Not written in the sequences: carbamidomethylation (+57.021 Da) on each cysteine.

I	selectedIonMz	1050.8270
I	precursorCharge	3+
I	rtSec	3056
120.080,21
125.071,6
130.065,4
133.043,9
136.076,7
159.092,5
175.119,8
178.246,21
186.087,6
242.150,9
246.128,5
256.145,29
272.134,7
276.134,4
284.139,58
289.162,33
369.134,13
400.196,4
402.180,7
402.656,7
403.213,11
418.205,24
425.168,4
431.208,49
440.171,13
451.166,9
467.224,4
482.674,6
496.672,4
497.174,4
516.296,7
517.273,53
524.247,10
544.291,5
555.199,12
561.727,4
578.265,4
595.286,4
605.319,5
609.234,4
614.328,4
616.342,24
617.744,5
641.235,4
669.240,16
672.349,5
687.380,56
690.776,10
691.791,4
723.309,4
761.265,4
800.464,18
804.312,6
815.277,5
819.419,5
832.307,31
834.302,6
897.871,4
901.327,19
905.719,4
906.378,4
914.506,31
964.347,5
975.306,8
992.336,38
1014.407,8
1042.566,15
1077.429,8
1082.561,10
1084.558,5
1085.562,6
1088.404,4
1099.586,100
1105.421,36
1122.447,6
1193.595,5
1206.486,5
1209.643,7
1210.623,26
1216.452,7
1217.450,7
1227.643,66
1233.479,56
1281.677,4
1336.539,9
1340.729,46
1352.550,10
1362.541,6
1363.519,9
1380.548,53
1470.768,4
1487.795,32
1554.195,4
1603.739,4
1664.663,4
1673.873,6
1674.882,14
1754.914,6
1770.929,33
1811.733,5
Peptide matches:
- CAHADNYCIQFPWFIQGQNIAVVENR (0.99)
PTMs: only the fixed ones
Elemental formula: C140H204N40O40S2
Monoisotopic mass: 3149.4600 Da
Error: -0.3 ppm
Share of listed intensity explained: 82%
Measured neutral mass: 3149.459 Da
Fragment assignments: 175.119 (y1) | 289.162 (y2) | 418.205 (y3) | 517.273 (y4) | 616.342 (y5) | 687.380 (y6) | 800.464 (y7) | 914.506 (y8) | 1042.566 (y9) | 1099.586 (y10) | 1227.643 (y11) | 614.328 (y11^2+) | 1340.729 (y12) | 1487.795 (y13) | 1673.873 (y14) | 1770.929 (y15) | 369.134 (b3) | 440.171 (b4) | 555.199 (b5) | 669.240 (b6) | 832.307 (b7) | 992.336 (b8) | 496.672 (b8^2+) | 1105.421 (b9) | 1233.479 (b10) | 1380.548 (b11) | 690.776 (b11^2+) | 272.134 (y2-17) | 400.196 (y3-18) | 1082.561 (y10-17) | 1209.643 (y11-18) | 1210.623 (y11-17) | 605.319 (y11-18^2+) | 1470.768 (y13-17) | 815.277 (b7-17) | 975.306 (b8-17) | 1216.452 (b10-17) | 1362.541 (b11-18) | 1363.519 (b11-17) | 133.043 (a1) | 804.312 (a7) | 964.347 (a8) | 1077.429 (a9) | 1352.550 (a11) | 186.087 (internal QG) | 242.150 (internal IQ) | 256.145 (internal PW-28) | 276.134 (internal QF) | 284.139 (internal PW) | 402.180 (internal CIQ) | 431.208 (internal FPW) | 544.291 (internal PWFI) | 672.349 (internal PWFIQ) | 120.080 (Imm-F) | 136.076 (Imm-Y) | 159.092 (Imm-W) | 497.174 (b8^2+ isotope) | 1217.450 (b10-17 isotope)

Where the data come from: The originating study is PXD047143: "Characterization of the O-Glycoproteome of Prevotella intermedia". This sample is of Prevotella intermedia ATCC 25611 = DSM 20706 origin. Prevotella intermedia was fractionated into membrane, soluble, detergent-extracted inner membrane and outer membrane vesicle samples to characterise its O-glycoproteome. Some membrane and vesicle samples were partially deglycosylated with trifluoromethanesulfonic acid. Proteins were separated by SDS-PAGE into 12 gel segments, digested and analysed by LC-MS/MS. Proteins were digested with trypsin. Instrument of acquisition: Orbitrap Fusion Lumos.